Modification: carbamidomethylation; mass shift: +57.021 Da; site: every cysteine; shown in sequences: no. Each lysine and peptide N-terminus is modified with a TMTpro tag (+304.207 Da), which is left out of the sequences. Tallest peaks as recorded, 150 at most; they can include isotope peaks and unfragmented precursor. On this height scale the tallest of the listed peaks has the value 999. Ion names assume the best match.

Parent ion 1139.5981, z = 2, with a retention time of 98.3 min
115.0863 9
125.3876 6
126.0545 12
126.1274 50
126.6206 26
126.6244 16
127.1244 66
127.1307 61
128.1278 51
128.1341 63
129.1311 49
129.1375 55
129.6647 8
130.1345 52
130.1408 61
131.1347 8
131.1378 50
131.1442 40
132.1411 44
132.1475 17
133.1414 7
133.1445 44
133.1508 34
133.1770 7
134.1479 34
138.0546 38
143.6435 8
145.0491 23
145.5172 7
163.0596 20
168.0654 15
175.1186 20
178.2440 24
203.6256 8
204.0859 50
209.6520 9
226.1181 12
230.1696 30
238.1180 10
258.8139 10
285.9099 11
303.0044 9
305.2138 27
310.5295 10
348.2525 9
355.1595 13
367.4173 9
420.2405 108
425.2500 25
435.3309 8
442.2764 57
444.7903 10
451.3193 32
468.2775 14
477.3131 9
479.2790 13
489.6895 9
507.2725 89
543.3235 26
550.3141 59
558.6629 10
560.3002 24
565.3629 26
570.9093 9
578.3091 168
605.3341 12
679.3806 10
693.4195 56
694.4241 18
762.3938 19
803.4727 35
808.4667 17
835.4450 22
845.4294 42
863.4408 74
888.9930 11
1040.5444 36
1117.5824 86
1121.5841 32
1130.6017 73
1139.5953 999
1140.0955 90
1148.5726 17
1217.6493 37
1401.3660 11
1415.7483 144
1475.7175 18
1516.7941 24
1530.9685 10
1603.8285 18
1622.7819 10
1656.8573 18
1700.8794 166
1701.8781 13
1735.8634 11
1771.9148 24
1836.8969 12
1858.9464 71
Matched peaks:
175.12 → y1+
442.28 → y4+
543.32 → y5+
803.47 → y7+
1217.65 → y11+
1415.75 → y13+
1516.79 → y14+
1603.83 → y15+
1700.88 → y16+
1771.91 → y17+
1858.95 → y18+
420.24 → b1+
507.27 → b2+
578.31 → b3+
762.39 → b5+
863.44 → b6+
1148.57 → b9+
1475.72 → b12+
1622.78 → b13+
1735.86 → b14+
425.25 → y4-NH3+
560.30 → b3-H2O+
845.43 → b6-H2O+
479.28 → a2+
550.31 → a3+
835.45 → a6+
1139.60 → precursor++
305.21 → intact tag
126.13 → reporter
127.12 → reporter
127.13 → reporter
128.13 → reporter
128.13 → reporter
129.13 → reporter
129.14 → reporter
130.13 → reporter
130.14 → reporter
131.13 → reporter
131.14 → reporter
131.14 → reporter
132.14 → reporter
132.15 → reporter
133.14 → reporter
133.14 → reporter
133.15 → reporter
134.15 → reporter
1140.10 → precursor++ isotope
1701.88 → y16+ isotope
Potential peptides:
- DSAPSTPTSPTEFLTPGLR: confident
Modifications: only the fixed ones | Elemental formula: C94[13C]7H161N23[15N]2O34 | Calculated mass: 2277.1813 Da | Bonds covered: 13 of 18 | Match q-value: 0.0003 | Source protein: Sacsin (SACS, Q9NZJ4) | Location: 4256-4274

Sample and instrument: Source organism: Homo sapiens. Conditions of this sample: strain: GSC456; material: glioblastoma stem cells; health: glioblastoma; fraction: 04. Protein digestion was performed with trypsin. Acquisition: HCD on Orbitrap Fusion Lumos.